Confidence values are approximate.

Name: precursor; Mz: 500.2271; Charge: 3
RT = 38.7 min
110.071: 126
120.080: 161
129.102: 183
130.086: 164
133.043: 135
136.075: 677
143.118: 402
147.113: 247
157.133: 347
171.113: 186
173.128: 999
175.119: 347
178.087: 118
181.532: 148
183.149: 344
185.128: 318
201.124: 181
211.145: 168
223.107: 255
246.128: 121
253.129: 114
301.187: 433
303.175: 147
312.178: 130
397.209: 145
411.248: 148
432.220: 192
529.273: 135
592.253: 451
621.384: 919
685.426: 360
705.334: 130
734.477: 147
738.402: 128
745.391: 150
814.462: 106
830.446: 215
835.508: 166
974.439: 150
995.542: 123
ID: YSPIADM[Oxidation]LC[Carbamidomethyl]EAGR
Certainty: good
Could also be: none
Mods: oxidation on M7 and carbamidomethylation on C9 | Monoisotopic mass: 1497.6592 Da | Matched intensity: 26% | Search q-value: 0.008 | Source protein: Peroxisomal bifunctional enzyme (Ehhadh, Q9DBM2) | Residues: 553-565 | Organism: Mus musculus | Order not shown by the fragments: Y1-M7, A11-G12
Annotated peaks: imm. Y 136.075 | y5 592.253 | y1 175.119 | a2 223.107 | y4 432.220 | y9-CH4SO 974.439 | y3 303.175 | int PIAD 397.209 | imm. C(cam) 133.043 | y6 705.334

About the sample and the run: The sample under study is from Mus musculus. Experimental condition: material: liver extracellular matrix scaffold; genotype: wild type (Mfap2+/+ littermate); treatment: carbon tetrachloride (CCl4) injection; time: 8 weeks of CCl4; extract: decellularized insoluble matrix, in-solution digest. Digestion protease: trypsin. Instrument: LTQ Orbitrap Elite, HCD.